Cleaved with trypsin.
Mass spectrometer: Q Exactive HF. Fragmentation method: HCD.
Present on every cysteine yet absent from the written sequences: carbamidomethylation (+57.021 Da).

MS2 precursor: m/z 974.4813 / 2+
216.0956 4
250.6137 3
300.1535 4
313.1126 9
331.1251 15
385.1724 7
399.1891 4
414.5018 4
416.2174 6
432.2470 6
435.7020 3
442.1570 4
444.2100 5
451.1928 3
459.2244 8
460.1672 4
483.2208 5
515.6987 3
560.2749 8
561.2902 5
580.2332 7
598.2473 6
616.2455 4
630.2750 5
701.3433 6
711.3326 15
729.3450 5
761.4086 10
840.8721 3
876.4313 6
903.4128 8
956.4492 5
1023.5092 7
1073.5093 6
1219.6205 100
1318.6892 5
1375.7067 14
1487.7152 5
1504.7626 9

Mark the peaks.
* 432.2470 = y(4)
* 561.2902 = y(5) +E
* 761.4086 = y(7) +TV
* 876.4313 = y(8) +D
* 1023.5092 = y(9) +F
* 1219.6205 = y(11) +PV
* 1318.6892 = y(12) +V
* 1375.7067 = y(13) +G
* 1504.7626 = y(14) +E
* 216.0956 = b(3) +GGT
* 331.1251 = b(4) +D
* 444.2100 = b(5) +I
* 630.2750 = b(7) +EG
* 729.3450 = b(8) +V
* 1487.7152 = y(14)-NH3
* 313.1126 = b(4)-H2O
* 711.3326 = b(8)-H2O
* 416.2174 = a(5)
* 701.3433 = a(8)
* 300.1535 = internal-IEG
* 459.2244 = internal-PVFD
* 560.2749 = internal-PVFDT

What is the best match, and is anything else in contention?
GGTDIEGVPVFDTVEDAVK
Confidence: 0.99

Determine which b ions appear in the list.
b3, b4, b5, b7 and b8.

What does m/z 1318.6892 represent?
That's y(12) at m/z 1318.6892, in other words the last 12 residues (VPVFDTVEDAVK), charge 1+.

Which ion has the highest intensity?
What appears at m/z 1219.6205 is y(11), namely the last 11 residues (PVFDTVEDAVK), charge 1+.